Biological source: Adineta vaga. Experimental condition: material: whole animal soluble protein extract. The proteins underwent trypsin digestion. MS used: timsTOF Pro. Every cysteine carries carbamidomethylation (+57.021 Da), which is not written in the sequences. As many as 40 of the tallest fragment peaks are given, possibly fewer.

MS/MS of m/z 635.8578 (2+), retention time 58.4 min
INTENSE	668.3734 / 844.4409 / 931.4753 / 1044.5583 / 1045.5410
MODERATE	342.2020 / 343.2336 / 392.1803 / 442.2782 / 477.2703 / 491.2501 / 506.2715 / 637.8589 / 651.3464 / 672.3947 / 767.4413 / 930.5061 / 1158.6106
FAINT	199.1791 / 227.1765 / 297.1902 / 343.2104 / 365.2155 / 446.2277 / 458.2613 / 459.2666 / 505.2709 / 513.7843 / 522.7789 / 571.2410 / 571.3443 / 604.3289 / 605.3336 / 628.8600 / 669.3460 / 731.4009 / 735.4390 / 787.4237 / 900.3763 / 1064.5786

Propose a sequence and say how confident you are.
LLISGDTIDPVK
Confidence in the match: probable, 90%
Other possibilities: n/a

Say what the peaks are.
343.2336 y3, 458.2613 y4, 571.3443 y5, 672.3947 y6, 787.4237 y7, 844.4409 y8, 931.4753 y9, 1044.5583 y10, 522.7789 y10^2, 227.1765 b2, 513.7843 y10-18^2, 199.1791 a2

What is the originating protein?
AP-2 complex subunit alpha (OKA104_LOCUS22132, A0A819F6N9, Adineta steineri), residues 153 to 164; it is shared, with other genes numbering 5.